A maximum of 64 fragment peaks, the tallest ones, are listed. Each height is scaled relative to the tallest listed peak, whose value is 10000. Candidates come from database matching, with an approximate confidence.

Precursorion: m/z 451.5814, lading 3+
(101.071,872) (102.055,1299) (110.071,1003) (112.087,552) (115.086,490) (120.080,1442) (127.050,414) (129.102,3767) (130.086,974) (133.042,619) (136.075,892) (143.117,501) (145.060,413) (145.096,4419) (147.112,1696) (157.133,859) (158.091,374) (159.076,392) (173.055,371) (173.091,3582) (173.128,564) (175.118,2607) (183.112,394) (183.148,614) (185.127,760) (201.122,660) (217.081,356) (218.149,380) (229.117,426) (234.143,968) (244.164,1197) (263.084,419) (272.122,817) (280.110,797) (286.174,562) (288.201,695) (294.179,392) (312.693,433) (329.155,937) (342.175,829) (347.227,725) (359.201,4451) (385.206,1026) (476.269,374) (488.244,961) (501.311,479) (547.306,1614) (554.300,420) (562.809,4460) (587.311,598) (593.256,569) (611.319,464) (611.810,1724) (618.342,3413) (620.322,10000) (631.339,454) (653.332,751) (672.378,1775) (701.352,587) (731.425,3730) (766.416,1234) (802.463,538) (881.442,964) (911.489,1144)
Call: LN[+0.9840]GRPINVEPSR
Posterior probability: 0.99
Calculated mass: 1351.7208 Da
Precursor mass error: +1.2 ppm
Intensity explained: 41%
Source protein: RNA binding motif protein 4.3 (LOC115589474, A0A671XUQ8)
Organism: Sparus aurata
Observed mass: 1351.722 Da
Fragment annotation: 102.06 = immonium E, 112.09 = immonium R-NH3, 158.09 = y1-NH3, 175.12 = y1, 201.12 = a2, 229.12 = b2, 329.16 = internal N[+0.9840]GR, 342.18 = y3-NH3, 359.20 = y3, 488.24 = y4, 554.30 = y10-NH3^2, 562.81 = y10^2, 587.31 = y5, 611.32 = y11-H2O^2, 611.81 = y11-NH3^2, 620.32 = y11^2, 701.35 = y6, 766.42 = b7, 911.49 = y8

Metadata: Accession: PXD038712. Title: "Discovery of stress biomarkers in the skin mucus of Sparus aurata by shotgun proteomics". In terms of species, the sample is from Sparus aurata. Recorded for this sample: material: skin mucus; treatment: repeated net-handling. For digestion, trypsin was used. Note that the instrument was Q Exactive.